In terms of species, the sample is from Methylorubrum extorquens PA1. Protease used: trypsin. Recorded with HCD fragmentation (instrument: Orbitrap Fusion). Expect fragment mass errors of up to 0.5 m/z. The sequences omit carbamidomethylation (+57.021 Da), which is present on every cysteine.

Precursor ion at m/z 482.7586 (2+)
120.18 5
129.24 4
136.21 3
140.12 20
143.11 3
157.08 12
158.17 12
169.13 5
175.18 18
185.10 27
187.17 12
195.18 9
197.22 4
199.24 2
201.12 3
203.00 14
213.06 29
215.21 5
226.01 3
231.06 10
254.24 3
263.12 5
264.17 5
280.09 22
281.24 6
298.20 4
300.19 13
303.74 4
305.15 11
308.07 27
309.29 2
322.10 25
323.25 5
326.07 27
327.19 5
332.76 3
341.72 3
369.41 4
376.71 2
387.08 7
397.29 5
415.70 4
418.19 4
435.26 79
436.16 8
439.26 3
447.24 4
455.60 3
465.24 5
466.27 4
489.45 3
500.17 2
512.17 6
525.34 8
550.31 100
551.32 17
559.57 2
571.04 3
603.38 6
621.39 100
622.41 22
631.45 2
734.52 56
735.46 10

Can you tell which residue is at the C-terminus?
Arginine (R).

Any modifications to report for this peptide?
Modifications to report: none.

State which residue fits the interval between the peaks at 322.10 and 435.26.
The gap comes to 113.16. The residue that fits is leucine or isoleucine (L/I), residue mass 113.08.

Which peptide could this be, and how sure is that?
ETLADLFR (confident, 99%)

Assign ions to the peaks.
[(175.18, "y1"), (322.10, "y2"), (435.26, "y3"), (550.31, "y4"), (621.39, "y5"), (734.52, "y6"), (231.06, "b2"), (157.08, "y1-H2O"), (158.17, "y1-NH3"), (305.15, "y2-NH3"), (603.38, "y5-H2O"), (213.06, "b2-H2O"), (326.07, "b3-H2O"), (397.29, "b4-H2O"), (512.17, "b5-H2O"), (203.00, "a2"), (120.18, "F immonium"), (436.16, "y3 iso1"), (551.32, "y4 iso1"), (622.41, "y5 iso1"), (735.46, "y6 iso1")]

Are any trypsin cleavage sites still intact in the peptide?
Missed cleavages: none.

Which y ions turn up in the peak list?
y1, y2, y3, y4, y5 and y6.

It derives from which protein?
Amino acid adenylation domain-containing protein (KEC54_22370, A0AAX3WCI5), residues 36 to 43; it is shared, with other genes numbering 1.

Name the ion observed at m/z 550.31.
m/z: 550.31 | Ion: y4 | Description: the last 4 residues (DLFR), charge 1+